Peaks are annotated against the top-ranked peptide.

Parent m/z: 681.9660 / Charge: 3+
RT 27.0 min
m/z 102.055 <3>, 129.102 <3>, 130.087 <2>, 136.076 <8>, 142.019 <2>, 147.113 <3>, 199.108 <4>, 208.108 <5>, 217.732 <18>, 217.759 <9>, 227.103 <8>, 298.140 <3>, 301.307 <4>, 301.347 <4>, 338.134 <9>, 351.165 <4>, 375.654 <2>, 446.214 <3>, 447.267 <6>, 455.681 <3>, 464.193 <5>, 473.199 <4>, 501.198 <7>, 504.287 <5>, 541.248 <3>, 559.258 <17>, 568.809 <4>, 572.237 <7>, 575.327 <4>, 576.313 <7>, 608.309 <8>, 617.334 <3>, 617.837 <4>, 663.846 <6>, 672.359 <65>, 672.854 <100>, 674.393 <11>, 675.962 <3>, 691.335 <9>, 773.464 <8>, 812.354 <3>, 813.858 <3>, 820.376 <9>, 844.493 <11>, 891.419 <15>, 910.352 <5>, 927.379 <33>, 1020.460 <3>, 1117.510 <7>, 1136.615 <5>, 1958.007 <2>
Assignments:
147.113	y(1)
447.267	y(4)
576.313	y(5)
691.335	y(6)
820.376	y(7)
891.419	y(8)
446.214	y(8)²⁺
1020.460	y(9)
1117.510	y(10)
559.258	y(10)²⁺
812.354	b(6)
927.379	b(7)
464.193	b(7)²⁺
129.102	y(1)-H2O
130.087	y(1)-NH3
910.352	b(7)-NH3
455.681	b(7)-NH3²⁺
675.962	precursor-H2O³⁺
298.140	int. PEA
102.055	imm(E)
136.076	imm(Y)
Assignment: YCRFNQDPEAEDEGRSK
Match confidence: high, 99%
Modifications: none
Theoretical neutral mass: 2042.8752 Da
Matched intensity: 31%
Precursor neutral mass: 2042.876 Da
Residues whose order the peaks leave open: Y1-Q6, G14-S16

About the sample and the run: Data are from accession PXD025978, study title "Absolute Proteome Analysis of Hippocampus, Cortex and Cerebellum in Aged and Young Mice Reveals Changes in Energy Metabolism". Source species: Mus musculus. Conditions of this sample: strain: C57BL/10J; extract: SDS lysate, MED FASP LysC and trypsin digest. Protease used: trypsin. Fragmentation by HCD; spectra measured on Q Exactive HF.